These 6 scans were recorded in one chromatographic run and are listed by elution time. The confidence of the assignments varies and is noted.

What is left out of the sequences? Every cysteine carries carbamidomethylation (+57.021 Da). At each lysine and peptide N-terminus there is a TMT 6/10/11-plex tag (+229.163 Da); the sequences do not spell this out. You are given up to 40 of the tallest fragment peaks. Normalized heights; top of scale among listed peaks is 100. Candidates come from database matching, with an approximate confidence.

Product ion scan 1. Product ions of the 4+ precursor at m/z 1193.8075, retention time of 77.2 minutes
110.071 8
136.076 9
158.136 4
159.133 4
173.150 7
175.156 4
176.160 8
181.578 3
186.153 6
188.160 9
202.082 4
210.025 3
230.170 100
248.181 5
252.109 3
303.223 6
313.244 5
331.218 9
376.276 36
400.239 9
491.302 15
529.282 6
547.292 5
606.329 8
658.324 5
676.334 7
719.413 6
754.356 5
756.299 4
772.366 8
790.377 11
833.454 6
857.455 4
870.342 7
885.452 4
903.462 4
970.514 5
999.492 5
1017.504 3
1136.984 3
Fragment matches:
* 376.276 = y(1)
* 491.302 = y(2)
* 606.329 = y(3)
* 719.413 = y(4)
* 833.454 = y(5)
* 970.514 = y(6)
* 331.218 = b(1)
* 756.299 = b(4)
* 870.342 = b(5)
* 400.239 = b(2)-H3PO4
* 529.282 = b(3)-H3PO4
* 658.324 = b(4)-H3PO4
* 772.366 = b(5)-H3PO4
* 885.452 = b(6)-H3PO4
* 999.492 = b(7)-H3PO4
* 303.223 = a(1)
* 202.082 = internal NS
* 252.109 = internal HN
* 110.071 = imm(H)
* 136.076 = imm(Y)
* 230.170 = tag ion
Shortlist:
1) TS[Phospho]EENINYNSNNSNENSVQDKKS[Phospho]VEEHNIDDK at M+1 (less likely, 10%)
2) TS[Phospho]EENINYNSNNS[Phospho]NENSVQDKKSVEEHNIDDK at M+1 (less likely, 10%)
3) TS[Phospho]EENINYNSNNSNENS[Phospho]VQDKKSVEEHNIDDK at M+1 (less likely, 10%)
4) TS[Phospho]EENINYNS[Phospho]NNSNENSVQDKKSVEEHNIDDK at M+1 (less likely, 10%)
These differ only in where the modification sits.

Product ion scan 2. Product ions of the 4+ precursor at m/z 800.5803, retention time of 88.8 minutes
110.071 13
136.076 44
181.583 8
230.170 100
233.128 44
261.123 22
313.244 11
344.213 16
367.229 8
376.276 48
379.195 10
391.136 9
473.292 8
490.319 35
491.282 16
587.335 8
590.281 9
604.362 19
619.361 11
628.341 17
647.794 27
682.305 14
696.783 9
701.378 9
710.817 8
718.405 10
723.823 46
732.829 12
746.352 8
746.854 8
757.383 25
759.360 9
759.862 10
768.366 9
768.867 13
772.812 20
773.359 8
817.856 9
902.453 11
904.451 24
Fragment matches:
* 376.276 = y(1)
* 490.319 = y(2)
* 604.362 = y(3)
* 718.405 = y(4)
* 344.213 = b(1)
* 491.282 = b(2)
* 628.341 = b(3)
* 757.383 = b(4)
* 379.195 = b(4)++
* 904.451 = b(5)
* 473.292 = y(2)-NH3
* 587.335 = y(3)-NH3
* 701.378 = y(4)-NH3
* 902.453 = y(6)-NH3
* 696.783 = b(9)-H3PO4++
* 233.128 = internal PY-CO
* 261.123 = internal PY
* 110.071 = imm(H)
* 136.076 = imm(Y)
* 230.170 = tag ion
Shortlist:
1) NFHEFS[Phospho]S[Phospho]HDS[Phospho]TVPYYSNNNNK (less likely, 20%)
2) NFHEFS[Phospho]S[Phospho]HDSTVPY[Phospho]YSNNNNK (less likely, 20%)
3) NFHEFS[Phospho]S[Phospho]HDST[Phospho]VPYYSNNNNK (less likely, 15%)
4) NFHEFS[Phospho]S[Phospho]HDSTVPYY[Phospho]SNNNNK (less likely, 10%)
These differ only in where the modification sits.

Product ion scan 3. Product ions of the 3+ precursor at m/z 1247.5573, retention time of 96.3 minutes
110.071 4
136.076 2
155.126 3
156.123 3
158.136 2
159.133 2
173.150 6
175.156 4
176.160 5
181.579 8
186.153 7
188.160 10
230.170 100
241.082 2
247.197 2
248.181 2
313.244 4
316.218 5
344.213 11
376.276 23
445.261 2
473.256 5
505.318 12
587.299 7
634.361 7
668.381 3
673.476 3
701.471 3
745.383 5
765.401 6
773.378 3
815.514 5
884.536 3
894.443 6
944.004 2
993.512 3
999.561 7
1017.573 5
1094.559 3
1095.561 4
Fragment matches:
* 376.276 = y(1)
* 505.318 = y(2)
* 634.361 = y(3)
* 765.401 = y(4)
* 894.443 = y(5)
* 993.512 = y(6)
* 1094.559 = y(7)
* 344.213 = b(1)
* 701.471 = b(2)
* 815.514 = b(3)
* 884.536 = b(4)-H3PO4
* 999.561 = b(5)-H3PO4
* 316.218 = a(1)
* 673.476 = a(2)
* 230.170 = tag ion
* 1095.561 = y(7) isotope
Shortlist:
1) NKNS[Phospho]DKS[Phospho]ET[Phospho]NDEEEVTVEMEEK (highly likely, 85%)
2) NKNSDKS[Phospho]ET[Phospho]NDEEEVT[Phospho]VEMEEK (less likely, 5%)
These differ only in where the modification sits.
Intensity explained: 66% | Taxon: Plasmodium falciparum | Order not shown by the fragments: S4-V15

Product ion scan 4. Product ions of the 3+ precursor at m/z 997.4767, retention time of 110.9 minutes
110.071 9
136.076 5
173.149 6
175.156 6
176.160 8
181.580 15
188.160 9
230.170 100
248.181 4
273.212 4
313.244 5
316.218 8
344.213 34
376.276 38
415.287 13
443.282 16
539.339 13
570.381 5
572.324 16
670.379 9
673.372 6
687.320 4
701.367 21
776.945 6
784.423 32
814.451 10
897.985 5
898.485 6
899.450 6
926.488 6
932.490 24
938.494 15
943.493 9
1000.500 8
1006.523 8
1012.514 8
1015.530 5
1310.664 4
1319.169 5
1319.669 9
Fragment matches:
* 376.276 = y(1)
* 539.339 = y(2)
* 670.379 = y(3)
* 784.423 = y(4)
* 899.450 = y(5)
* 344.213 = b(1)
* 443.282 = b(2)
* 572.324 = b(3)
* 701.367 = b(4)
* 814.451 = b(5)
* 943.493 = b(6)
* 1012.514 = b(7)-H2O
* 316.218 = a(1)
* 415.287 = a(2)
* 673.372 = a(4)
* 136.076 = imm(Y)
* 230.170 = tag ion
Shortlist:
1) NVEELESLKS[Phospho]AGDT[Phospho]N[Deamidated]NMYK (about even, 50%)
2) NVEELES[Phospho]LKS[Phospho]AGDTNNMYK at M+1 (less likely, 20%)
3) NVEELES[Phospho]LKSAGDT[Phospho]NNMYK at M+1 (less likely, 15%)
4) NVEELESLKS[Phospho]AGDT[Phospho]NNMYK at M+1 (less likely, 5%)
Taxon: Plasmodium falciparum

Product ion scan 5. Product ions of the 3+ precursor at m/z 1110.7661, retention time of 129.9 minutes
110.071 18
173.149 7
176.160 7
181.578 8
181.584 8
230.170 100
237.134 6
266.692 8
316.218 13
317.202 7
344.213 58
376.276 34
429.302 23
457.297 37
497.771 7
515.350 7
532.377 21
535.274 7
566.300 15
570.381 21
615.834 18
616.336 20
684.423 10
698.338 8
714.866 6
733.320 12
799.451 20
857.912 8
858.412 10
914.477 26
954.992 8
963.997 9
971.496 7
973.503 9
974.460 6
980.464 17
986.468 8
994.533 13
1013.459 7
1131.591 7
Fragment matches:
* 376.276 = y(1)
* 532.377 = y(2)
* 266.692 = y(2)++
* 344.213 = b(1)
* 457.297 = b(2)
* 570.381 = b(3)
* 684.423 = b(4)
* 799.451 = b(5)
* 914.477 = b(6)
* 971.496 = b(7)
* 515.350 = y(2)-NH3
* 994.533 = y(6)-H3PO4
* 497.771 = y(6)-H3PO4++
* 1131.591 = y(7)-H3PO4
* 566.300 = y(7)-H3PO4++
* 615.834 = y(8)-H3PO4++
* 316.218 = a(1)
* 429.302 = a(2)
* 237.134 = internal VH
* 110.071 = imm(H)
* 230.170 = tag ion
* 616.336 = y(8)-H3PO4++ isotope
Shortlist:
1) NILNDDGS[Phospho]S[Phospho]DGNDT[Phospho]DVHS[Phospho]MFDRK (highly likely, 85%)
Intensity explained: 77% | Taxon: Plasmodium falciparum | Order not shown by the fragments: S8-D21

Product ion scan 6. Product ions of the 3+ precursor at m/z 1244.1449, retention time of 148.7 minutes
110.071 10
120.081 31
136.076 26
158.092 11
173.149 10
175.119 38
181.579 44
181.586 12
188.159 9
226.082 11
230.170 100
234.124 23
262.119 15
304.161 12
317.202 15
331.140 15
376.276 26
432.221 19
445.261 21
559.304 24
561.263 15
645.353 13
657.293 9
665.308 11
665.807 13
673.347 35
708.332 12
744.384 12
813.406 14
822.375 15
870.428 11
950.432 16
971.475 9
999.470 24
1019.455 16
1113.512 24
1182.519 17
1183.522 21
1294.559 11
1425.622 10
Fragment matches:
* 175.119 = y(1)
* 304.161 = y(2)
* 432.221 = y(3)
* 561.263 = y(4)
* 708.332 = y(5)
* 822.375 = y(6)
* 950.432 = y(8)
* 317.202 = b(1)
* 445.261 = b(2)
* 559.304 = b(3)
* 673.347 = b(4)
* 744.384 = b(5)
* 158.092 = y(1)-NH3
* 1019.455 = y(9)-H3PO4
* 1182.519 = y(10)-H3PO4
* 813.406 = b(6)-H3PO4
* 870.428 = b(7)-H3PO4
* 999.470 = b(8)-H3PO4
* 1113.512 = b(9)-H3PO4
* 645.353 = a(4)
* 234.124 = internal NF-CO
* 262.119 = internal NF
* 120.081 = imm(F)
* 136.076 = imm(Y)
* 230.170 = tag ion
* 1183.522 = y(10)-H3PO4 isotope
Shortlist:
1) SQNNAS[Phospho]GENFS[Phospho]QMNFYNQYS[Phospho]GANFEQER (about even, 50%)
2) SQNNAS[Phospho]GENFSQMNFY[Phospho]NQYS[Phospho]GANFEQER (about even, 45%)
These differ only in where the modification sits.
Taxon: Plasmodium falciparum

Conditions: Species sampled: Plasmodium falciparum 3D7. Saponin-lysed schizont pellets, urea lysis, LysC/trypsin digestion, TMT10plex labelling and pooling, SMOAC (TiO2 then Fe-NTA) phosphopeptide enrichment, basic reversed-phase fractionation; Orbitrap Eclipse with HCD MS2 or SPS-MS3 acquisition. The sample: strain: 3D7 DiCre PP7-HA:loxP; material: schizonts (saponin-lysed parasite pellet); medium: RPMI 1640 with Albumax II in human erythrocytes; extract: SMOAC phosphopeptide enrichment, basic reversed-phase fractionation; tmt channels: vehicle (DMSO) vs rapamycin-induced PP7 disruption, 5 each; fraction: fraction 4. The proteins underwent trypsin digestion. The peptide ions were fragmented by HCD; the mass spectrometer was Orbitrap Eclipse.